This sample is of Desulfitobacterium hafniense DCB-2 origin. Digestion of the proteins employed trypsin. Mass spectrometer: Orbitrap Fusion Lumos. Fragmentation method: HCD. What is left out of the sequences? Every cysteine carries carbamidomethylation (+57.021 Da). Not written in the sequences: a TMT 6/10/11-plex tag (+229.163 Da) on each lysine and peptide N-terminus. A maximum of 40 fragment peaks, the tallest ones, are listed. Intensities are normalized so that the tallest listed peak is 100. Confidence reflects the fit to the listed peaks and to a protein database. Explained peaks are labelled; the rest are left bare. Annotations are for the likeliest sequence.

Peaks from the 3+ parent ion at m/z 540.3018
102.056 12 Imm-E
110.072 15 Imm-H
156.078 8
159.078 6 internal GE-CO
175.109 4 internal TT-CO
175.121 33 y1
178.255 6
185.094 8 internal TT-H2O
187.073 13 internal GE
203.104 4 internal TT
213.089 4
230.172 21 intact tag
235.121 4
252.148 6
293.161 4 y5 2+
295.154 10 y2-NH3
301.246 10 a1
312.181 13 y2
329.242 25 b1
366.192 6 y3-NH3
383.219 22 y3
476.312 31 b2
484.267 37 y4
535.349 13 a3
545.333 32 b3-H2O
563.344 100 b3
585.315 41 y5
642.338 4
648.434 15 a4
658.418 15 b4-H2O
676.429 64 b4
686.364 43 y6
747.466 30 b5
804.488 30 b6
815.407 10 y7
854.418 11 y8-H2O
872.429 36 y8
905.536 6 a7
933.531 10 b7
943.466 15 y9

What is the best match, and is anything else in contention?
VFSLAGETTTAHR (near certain)

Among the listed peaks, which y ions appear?
y1, y2, y3, y4, y5, y6, y7, y8 and y9.